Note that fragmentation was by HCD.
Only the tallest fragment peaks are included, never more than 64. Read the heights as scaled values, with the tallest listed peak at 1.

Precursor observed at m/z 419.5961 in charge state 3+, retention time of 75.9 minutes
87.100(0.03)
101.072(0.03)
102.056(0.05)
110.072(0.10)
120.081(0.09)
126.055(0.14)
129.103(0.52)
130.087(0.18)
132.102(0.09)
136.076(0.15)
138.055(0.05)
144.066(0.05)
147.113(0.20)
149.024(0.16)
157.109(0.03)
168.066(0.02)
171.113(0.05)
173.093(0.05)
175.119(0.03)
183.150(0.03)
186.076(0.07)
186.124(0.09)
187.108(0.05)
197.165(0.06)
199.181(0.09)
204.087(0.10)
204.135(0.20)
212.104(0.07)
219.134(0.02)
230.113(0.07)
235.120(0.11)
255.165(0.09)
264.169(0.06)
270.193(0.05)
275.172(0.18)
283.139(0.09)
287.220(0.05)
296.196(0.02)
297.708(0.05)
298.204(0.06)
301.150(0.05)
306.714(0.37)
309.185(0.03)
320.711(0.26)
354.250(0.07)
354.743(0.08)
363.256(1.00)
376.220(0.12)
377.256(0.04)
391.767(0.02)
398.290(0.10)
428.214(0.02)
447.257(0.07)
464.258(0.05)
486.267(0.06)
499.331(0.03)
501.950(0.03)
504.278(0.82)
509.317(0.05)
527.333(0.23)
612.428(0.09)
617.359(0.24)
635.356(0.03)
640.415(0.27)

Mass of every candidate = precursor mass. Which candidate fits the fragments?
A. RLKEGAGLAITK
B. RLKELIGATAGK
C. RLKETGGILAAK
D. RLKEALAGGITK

Choice B, RLKELIGATAGK. b and y ions matched to peaks: 5 for A, 15 for B, 5 for C and 5 for D.

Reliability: 99%
What each peak is: imm(E) (102.056); y1-H2O+ (129.103); y1-NH3+ (130.087); y1+ (147.113); internal-IG (171.113); internal-AT (173.093); y2-H2O+ (186.124); y2-NH3+ (187.108); y2+ (204.135); internal-GAT-H2O (212.104); internal-GAT (230.113); b4-H2O++ (255.165); b4++ (264.169); b2+ (270.193); y3+ (275.172); internal-GATA (301.150); y7++ (309.185); b5++ (320.711); y4+ (376.220); b6++ (377.256); b3+ (398.290); y5+ (447.257); y6-H2O+ (486.267); y6+ (504.278); b4-H2O+ (509.317); b4+ (527.333); y7+ (617.359); b5+ (640.415)